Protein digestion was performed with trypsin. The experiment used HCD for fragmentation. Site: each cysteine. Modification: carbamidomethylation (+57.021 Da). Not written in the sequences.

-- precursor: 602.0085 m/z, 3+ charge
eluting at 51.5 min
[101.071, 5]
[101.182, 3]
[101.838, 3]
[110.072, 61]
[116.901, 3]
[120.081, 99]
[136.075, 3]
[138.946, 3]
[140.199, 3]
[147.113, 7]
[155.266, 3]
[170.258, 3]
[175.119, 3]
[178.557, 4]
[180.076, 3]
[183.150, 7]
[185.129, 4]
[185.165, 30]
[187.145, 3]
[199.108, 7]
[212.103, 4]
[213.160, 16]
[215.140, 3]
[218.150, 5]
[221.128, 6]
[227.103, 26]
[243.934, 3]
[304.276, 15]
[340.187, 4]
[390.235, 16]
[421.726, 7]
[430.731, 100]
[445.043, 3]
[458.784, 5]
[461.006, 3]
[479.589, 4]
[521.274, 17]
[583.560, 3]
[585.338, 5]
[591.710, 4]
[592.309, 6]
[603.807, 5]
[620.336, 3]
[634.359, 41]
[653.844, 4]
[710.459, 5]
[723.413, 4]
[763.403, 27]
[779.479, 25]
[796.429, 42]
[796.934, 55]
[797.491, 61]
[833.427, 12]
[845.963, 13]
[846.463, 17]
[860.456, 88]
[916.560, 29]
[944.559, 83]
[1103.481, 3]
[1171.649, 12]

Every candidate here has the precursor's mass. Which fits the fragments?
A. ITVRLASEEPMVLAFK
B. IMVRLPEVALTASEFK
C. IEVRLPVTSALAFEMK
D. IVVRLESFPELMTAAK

Answer: D (IVVRLESFPELMTAAK). Per candidate, the matched b and y ions number 3 for A, 2 for B, 2 for C and 14 for D.

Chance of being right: 99%
Fragment matches: {"147.113": "y1", "218.150": "y2", "390.235": "y4", "521.274": "y5", "634.359": "y6", "763.403": "y7", "860.456": "y8", "430.731": "y8^2+", "796.429": "y14^2+", "845.963": "y15^2+", "213.160": "b2", "710.459": "b6", "797.491": "b7", "944.559": "b8", "421.726": "y8-H2O^2+", "779.479": "b7-H2O", "185.165": "a2", "916.560": "a8", "199.108": "int(PE-CO)", "227.103": "int(PE)", "340.187": "int(PEL)", "120.081": "imm F", "796.934": "y14^2+ 13C", "846.463": "y15^2+ 13C"}